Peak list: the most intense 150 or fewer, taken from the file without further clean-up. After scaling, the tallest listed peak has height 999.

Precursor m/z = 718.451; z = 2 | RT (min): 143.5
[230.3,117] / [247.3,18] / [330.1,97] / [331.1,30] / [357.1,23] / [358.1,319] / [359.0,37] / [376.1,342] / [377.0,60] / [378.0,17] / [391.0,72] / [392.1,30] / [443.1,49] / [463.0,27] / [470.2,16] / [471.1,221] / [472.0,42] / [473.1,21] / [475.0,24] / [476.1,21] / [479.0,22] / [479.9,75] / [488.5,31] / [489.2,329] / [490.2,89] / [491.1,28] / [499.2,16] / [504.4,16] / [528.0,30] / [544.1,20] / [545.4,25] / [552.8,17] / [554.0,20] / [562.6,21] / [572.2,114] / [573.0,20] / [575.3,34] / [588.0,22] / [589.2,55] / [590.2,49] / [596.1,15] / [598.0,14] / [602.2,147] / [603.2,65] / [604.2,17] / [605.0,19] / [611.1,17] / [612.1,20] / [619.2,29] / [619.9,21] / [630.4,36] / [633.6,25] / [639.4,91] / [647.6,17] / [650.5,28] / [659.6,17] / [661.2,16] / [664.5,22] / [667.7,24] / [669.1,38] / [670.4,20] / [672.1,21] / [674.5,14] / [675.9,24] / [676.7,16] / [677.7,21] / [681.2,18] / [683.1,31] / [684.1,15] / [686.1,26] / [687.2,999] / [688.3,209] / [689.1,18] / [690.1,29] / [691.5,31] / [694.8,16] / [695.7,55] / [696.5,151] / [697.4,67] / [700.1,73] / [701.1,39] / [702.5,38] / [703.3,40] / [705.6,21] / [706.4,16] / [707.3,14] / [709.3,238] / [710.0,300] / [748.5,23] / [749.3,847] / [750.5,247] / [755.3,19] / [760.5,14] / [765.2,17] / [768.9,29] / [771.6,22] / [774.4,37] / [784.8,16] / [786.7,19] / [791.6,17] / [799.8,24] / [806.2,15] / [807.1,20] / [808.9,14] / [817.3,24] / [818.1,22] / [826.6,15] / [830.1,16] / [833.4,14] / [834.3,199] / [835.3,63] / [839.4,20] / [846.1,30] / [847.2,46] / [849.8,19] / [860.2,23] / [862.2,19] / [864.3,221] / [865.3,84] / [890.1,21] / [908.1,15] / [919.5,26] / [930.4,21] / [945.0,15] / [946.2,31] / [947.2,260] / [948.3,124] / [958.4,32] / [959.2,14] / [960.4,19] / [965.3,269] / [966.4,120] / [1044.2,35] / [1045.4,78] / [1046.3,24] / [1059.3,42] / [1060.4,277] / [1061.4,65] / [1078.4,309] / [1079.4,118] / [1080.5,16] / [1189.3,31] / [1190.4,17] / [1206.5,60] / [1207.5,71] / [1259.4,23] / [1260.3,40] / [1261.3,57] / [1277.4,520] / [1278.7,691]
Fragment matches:
mz,ion
330.1,a1
358.1,b1 or y1-H2O
376.1,y1
377.0,y1 isotope
443.1,a2
471.1,b2
472.0,b2 isotope
489.2,y2
490.2,y2 isotope
572.2,b3
573.0,b3 isotope
602.2,y3
603.2,y3 isotope
669.1,b4-H2O
687.2,b4
688.3,b4 isotope
709.3,p-H2O++
749.3,y4
750.5,y4 isotope
817.3,b5-NH3
834.3,b5
835.3,b5 isotope
864.3,y5
865.3,y5 isotope
930.4,b6-NH3
947.2,b6
948.3,b6 isotope
965.3,y6
966.4,y6 isotope
1060.4,b7
1078.4,y7
1079.4,y7 isotope
Call: [TMT6plex]-QLTDFILK[TMT6plex] [0.99]
PTMs: a TMT 6/10/11-plex tag on the N-terminus and a TMT 6/10/11-plex tag on K8
Explained intensity: 57%
From protein: Large ribosomal subunit protein eL14 (RPL14, P50914)
Organism: Homo sapiens
Specificity: one end was not made by the enzyme
Order taken from the database: none

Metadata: Taxonomy: Homo sapiens. Sample conditions: strain: WM3918; material: melanoma cells; genotype: CRKL overexpression; extract: anti-V5 immunoprecipitation; multiplexed groups: V5-tagged CRKL bait (6 replicates) and untagged CRKL control (5 replicates). Cleaved with trypsin. Acquisition details: instrument Orbitrap Fusion Lumos, fragmentation CID. Expect fragment mass errors of up to 0.5 m/z.